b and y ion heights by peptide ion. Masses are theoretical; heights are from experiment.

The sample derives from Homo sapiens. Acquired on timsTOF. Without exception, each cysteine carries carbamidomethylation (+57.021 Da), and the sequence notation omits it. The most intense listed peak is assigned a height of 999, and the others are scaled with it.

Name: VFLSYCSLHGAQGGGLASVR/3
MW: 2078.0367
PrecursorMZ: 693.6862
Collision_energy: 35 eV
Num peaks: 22
247.144 330 b2
361.219 451 y3
432.257 201 y4
545.341 293 y5
555.294 602 y12++
602.362 184 y6
611.836 447 y13++
655.352 305 y14++
659.383 138 y7
716.405 673 y8
735.368 238 y15++
816.899 289 y16++
844.464 305 y9
857.386 176 b7
860.415 301 y17++
915.501 201 y10
916.957 999 y18++
970.470 247 b8
972.522 489 y11
990.491 464 y19++
1109.581 451 y12
1222.665 339 y13

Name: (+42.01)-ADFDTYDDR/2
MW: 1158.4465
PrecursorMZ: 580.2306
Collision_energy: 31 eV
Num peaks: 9
290.146 348 y2
376.150 63 b3
405.173 109 y3
491.177 74 b4
568.236 556 y4
669.284 612 y5
784.311 999 y6
931.379 100 y7
1046.406 148 y8

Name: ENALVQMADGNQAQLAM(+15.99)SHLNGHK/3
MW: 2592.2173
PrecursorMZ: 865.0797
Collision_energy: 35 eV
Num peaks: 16
315.130 339 b3
428.214 710 b4
527.282 352 b5
655.341 283 b6
786.381 396 b7
811.397 251 y15++
857.419 276 b8
904.429 201 y17++
969.949 679 y18++
972.445 289 b9
1033.978 999 y19++
1070.001 145 b20++
1083.513 635 y20++
1123.568 270 y10
1140.055 704 y21++
1251.626 415 y11

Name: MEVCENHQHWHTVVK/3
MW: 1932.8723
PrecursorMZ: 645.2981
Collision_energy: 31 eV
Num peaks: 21
246.181 374 y2
261.090 455 b2
446.297 234 y4
453.751 634 y7++
514.700 553 b8++
520.189 361 b4
583.229 289 b9++
583.356 204 y5
586.310 604 y9++
643.331 999 y10++
707.852 285 y11++
744.798 395 b11++
763.275 213 b6
769.436 251 y6
787.868 395 y12++
795.322 472 b12++
837.402 429 y13++
894.391 714 b14++
901.923 769 y14++
906.494 247 y7
1165.451 204 b9

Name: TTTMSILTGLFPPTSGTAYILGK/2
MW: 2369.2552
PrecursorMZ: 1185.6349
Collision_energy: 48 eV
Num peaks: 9
430.302 250 y4
635.307 999 b6
748.391 230 b7
849.439 695 b8
1019.544 297 b10
1166.613 547 b11
1204.657 364 y12
1351.726 270 y13
1521.831 257 y15

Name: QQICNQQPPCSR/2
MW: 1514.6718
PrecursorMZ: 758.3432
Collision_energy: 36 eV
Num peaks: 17
257.124 184 b2
262.151 120 y2
370.208 171 b3
422.182 107 y3
519.234 162 y4
530.239 120 b4
616.287 999 y5
644.282 160 b5
744.346 118 y6
772.341 92 b6
872.404 272 y7
900.399 217 b7
986.447 107 y8
997.452 96 b8
1146.478 72 y9
1259.562 63 y10
1341.567 64 b11

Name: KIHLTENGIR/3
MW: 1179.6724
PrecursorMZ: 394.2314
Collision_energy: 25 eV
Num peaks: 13
288.203 600 y2
297.192 564 b5++
345.224 999 y3
379.245 376 b3
459.267 582 y4
492.329 197 b4
588.310 358 y5
593.377 340 b5
689.358 771 y6
722.420 224 b6
802.442 735 y7
836.462 143 b7
893.484 542 b8

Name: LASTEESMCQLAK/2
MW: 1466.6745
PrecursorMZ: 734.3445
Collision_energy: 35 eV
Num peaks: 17
218.150 374 y2
272.160 274 b3
331.234 301 y3
459.293 666 y4
502.251 246 b5
619.323 926 y5
631.293 228 b6
750.364 999 y6
837.396 410 y7
849.366 265 b8
966.438 620 y8
1009.396 278 b9
1095.481 201 y9
1137.455 283 b10
1196.529 292 y10
1283.561 620 y11
1354.598 265 y12

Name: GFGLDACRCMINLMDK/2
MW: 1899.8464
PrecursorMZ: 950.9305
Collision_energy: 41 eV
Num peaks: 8
262.119 614 b3
375.203 528 b4
490.230 742 b5
877.398 999 b8
1037.429 414 b9
1411.631 599 y11
1526.658 685 y12
1639.721 400 b14

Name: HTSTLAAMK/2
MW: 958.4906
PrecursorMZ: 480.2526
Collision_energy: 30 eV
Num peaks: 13
239.114 504 b2
278.153 618 y2
349.190 880 y3
420.228 408 y4
427.194 653 b4
533.312 184 y5
540.278 302 b5
611.315 565 b6
634.359 456 y6
682.352 486 b7
721.391 999 y7
813.392 197 b8
822.439 767 y8

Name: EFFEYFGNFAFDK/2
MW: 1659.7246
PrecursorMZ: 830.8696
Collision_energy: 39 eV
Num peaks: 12
262.140 453 y2
277.118 999 b2
409.208 546 y3
480.245 513 y4
553.229 453 b4
716.293 370 b5
741.357 265 y6
798.378 331 y7
945.446 364 y8
1108.510 182 y9
1237.552 392 y10
1384.621 331 y11